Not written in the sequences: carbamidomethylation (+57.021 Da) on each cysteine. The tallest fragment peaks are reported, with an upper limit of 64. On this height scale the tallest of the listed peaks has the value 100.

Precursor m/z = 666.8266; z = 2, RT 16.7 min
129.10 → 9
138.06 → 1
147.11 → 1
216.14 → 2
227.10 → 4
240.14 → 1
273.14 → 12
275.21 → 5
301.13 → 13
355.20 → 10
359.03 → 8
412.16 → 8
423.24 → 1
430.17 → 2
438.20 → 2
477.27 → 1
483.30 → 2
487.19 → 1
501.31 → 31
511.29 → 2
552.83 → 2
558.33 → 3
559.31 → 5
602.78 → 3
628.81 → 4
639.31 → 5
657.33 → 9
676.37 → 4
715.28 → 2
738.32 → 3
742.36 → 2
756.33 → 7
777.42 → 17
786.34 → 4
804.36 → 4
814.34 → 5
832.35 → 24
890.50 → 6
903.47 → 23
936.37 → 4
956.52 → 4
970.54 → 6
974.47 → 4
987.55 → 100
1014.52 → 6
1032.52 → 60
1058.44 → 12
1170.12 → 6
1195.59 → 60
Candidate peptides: none found
Neutral mass: 1331.639 Da

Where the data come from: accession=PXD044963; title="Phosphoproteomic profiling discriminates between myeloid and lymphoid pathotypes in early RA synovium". The sample comes from Homo sapiens. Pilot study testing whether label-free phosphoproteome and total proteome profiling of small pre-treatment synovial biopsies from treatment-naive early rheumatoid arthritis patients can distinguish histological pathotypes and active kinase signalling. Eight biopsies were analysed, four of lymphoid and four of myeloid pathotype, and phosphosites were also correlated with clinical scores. Sample details: material: synovial tissue biopsy; clinical group: rheumatoid arthritis, myeloid pathotype; treatment: none (treatment-naive); extract: total proteome. The digesting enzyme was trypsin. The instrument was Q Exactive.